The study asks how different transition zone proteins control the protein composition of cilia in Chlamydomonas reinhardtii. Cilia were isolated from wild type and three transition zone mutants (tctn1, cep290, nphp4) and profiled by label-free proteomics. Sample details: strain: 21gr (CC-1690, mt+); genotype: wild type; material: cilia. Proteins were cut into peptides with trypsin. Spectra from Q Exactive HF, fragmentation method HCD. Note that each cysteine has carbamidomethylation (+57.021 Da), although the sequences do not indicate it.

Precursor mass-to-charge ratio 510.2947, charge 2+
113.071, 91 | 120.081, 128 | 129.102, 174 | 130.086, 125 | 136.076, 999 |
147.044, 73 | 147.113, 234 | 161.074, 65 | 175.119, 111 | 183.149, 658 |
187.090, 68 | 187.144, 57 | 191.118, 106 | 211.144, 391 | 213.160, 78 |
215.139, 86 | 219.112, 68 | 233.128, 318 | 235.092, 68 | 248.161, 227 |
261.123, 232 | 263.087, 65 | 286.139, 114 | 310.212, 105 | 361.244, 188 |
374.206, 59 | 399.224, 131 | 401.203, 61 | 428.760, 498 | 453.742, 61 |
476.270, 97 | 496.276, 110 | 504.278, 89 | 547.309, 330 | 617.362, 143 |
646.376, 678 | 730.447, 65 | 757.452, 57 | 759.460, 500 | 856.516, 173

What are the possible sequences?
YPLVADLTK
Conf.: near certain, 99%

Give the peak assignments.
m/z 129.10: y1-H2O
m/z 130.09: y1-NH3
m/z 136.08: imm Y
m/z 147.11: y1
m/z 183.15: PL-CO internal
m/z 187.14: LT-CO internal
m/z 211.14: PL internal
m/z 213.16: LV internal
m/z 215.14: LT internal
m/z 233.13: a2
m/z 248.16: y2
m/z 261.12: b2
m/z 286.14: VAD internal
m/z 310.21: PLV internal
m/z 361.24: y3
m/z 374.21: b3
m/z 399.22: LVAD internal
m/z 401.20: ADLT internal
m/z 428.76: y8 2+
m/z 476.27: y4
m/z 496.28: PLVAD internal
m/z 547.31: y5
m/z 646.38: y6
m/z 759.46: y7
m/z 856.52: y8

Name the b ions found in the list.
b2 and b3.

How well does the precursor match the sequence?
Calculated m/z 510.2922 implies an error of +4.9 ppm.

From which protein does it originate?
Peroxiredoxin (CHLRE_02g114600v5, A8I2V3), residues 98 to 106.